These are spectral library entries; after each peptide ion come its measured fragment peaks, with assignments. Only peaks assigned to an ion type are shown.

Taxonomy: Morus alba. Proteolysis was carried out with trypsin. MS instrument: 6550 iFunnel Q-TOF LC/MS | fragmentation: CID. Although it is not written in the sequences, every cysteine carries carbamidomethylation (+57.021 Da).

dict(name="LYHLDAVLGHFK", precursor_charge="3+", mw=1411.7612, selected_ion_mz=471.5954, mass=[72.080, 86.096, 110.071, 249.157, 277.153, 301.178, 379.546, 396.202, 414.213, 431.240, 433.900, 488.260, 568.811, 569.315, 601.344, 650.350, 713.353, 812.424], RelativeIntensity=[78.90, 100.00, 17.84, 10.87, 10.19, 16.87, 17.36, 7.56, 12.28, 15.68, 12.43, 24.93, 12.21, 15.22, 35.61, 9.40, 31.68, 8.79], assignment=["imm(V)", "imm(L/I)", "imm(H)", "a2", "b2", "y5(2+)", "y10(3+)", "b3-H2O", "b3", "y3", "y11(3+)", "y4", "y10(2+)", "y10(2+) M+1", "y5", "y11(2+)", "b6", "b7"])
Estimated probability: 0.99